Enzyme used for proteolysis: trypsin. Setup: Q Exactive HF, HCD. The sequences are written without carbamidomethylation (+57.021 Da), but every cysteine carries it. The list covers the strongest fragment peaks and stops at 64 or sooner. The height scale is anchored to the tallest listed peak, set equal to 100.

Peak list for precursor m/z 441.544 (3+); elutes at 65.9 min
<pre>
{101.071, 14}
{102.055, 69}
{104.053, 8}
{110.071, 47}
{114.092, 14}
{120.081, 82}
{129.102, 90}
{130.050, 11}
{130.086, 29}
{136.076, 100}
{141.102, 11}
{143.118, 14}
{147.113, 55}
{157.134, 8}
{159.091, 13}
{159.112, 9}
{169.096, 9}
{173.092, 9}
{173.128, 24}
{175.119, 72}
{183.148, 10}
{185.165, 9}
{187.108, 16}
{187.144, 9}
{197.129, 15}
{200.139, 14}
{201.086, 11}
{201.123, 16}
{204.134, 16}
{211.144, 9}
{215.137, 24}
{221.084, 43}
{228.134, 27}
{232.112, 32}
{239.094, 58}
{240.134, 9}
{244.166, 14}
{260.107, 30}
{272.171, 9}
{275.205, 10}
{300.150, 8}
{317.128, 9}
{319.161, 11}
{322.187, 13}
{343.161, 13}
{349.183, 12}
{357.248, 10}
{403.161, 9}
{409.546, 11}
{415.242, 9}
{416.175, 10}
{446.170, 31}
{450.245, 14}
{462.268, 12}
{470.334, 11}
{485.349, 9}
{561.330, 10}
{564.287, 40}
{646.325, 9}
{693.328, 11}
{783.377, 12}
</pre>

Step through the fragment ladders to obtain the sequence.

Precursor (3+) at m/z 441.544: neutral mass 1321.610 Da.

The y ions, taken from the C-terminus, build up from water plus a proton (19.018):
y1 175.119: +156.101 = R
y2 322.187: +147.068 = F
y3 450.245: +128.058 = Q
y4 564.287: +114.042 = N
y5 693.328: +129.041 = E
What remains between the final y ion and the whole peptide (MH+)? 629.29 = a gap, not read here

The b series is read from the N-terminus and starts from a proton (1.007):
b2 260.107: +259.100 = maybe C(+57.02) + V, or M + Q; order not shown
b3 317.128: +57.021 = G
b4 446.170: +129.042 = E

Given the precursor mass, the b ion at 446.170 and the y ion at 693.328 break bonds that are 184.13 apart: maybe A + L/I; order not shown

From these steps alone: {259.100}GE{184.13}ENQFR.

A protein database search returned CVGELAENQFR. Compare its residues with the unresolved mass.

C[+57.0215]V accounts for the 259.100 gap (calc. 259.099).
LA accounts for the 184.13 gap (calc. 184.121).
Calculated mass 1321.608 Da; observed 1321.610 Da.

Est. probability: 99%
Assignments: 175.119 is y_1 +R, 322.187 is y_2 +F, 450.245 is y_3 +Q, 564.287 is y_4 +N, 693.328 is y_5 +E, 260.107 is b_2 +CV, 317.128 is b_3 +G, 446.170 is b_4 +E, 232.112 is a_2, 101.071 is Q immonium, 102.055 is E immonium, 120.081 is F immonium